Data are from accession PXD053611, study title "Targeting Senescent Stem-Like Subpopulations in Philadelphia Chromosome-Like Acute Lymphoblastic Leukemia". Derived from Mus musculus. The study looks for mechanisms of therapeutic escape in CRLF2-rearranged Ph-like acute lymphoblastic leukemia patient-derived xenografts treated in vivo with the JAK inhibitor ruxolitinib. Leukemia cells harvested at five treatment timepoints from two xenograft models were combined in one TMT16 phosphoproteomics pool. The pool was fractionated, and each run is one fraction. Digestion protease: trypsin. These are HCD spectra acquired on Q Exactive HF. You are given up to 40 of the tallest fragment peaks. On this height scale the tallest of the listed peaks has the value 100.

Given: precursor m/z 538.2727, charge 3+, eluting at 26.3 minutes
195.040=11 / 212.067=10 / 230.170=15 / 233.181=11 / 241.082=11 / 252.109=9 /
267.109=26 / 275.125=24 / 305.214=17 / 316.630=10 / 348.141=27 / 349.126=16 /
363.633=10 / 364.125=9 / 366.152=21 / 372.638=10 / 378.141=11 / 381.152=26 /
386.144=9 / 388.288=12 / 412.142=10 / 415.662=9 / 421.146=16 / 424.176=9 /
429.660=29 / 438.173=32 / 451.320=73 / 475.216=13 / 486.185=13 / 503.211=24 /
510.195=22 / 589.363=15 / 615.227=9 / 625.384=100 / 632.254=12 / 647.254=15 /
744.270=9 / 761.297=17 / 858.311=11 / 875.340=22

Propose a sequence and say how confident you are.
NNHHEENISSK[TMTpro], probability 99%

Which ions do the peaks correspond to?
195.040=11 unknown / 212.067=10 b2-NH3 / 230.170=15 unknown / 233.181=11 unknown / 241.082=11 unknown / 252.109=9 b4(2+) /
267.109=26 internal-HE / 275.125=24 internal-HH / 305.214=17 intact tag / 316.630=10 b5(2+) / 348.141=27 b3-H2O / 349.126=16 b3-NH3 /
363.633=10 unknown / 364.125=9 unknown / 366.152=21 b3 / 372.638=10 b6-NH3(2+) / 378.141=11 unknown / 381.152=26 b6(2+) /
386.144=9 unknown / 388.288=12 unknown / 412.142=10 unknown / 415.662=9 unknown / 421.146=16 unknown / 424.176=9 unknown /
429.660=29 b7-NH3(2+) / 438.173=32 b7(2+) / 451.320=73 y1 / 475.216=13 a4 / 486.185=13 b4-NH3 / 503.211=24 b4 /
510.195=22 internal-HEEN / 589.363=15 unknown / 615.227=9 b5-NH3 / 625.384=100 y3 / 632.254=12 b5 / 647.254=15 unknown /
744.270=9 b6-NH3 / 761.297=17 b6 / 858.311=11 b7-NH3 / 875.340=22 b7

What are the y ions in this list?
y1 and y3.

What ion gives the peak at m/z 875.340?
m/z 875.340, ion b7, the first 7 residues (NNHHEEN), charge 1+.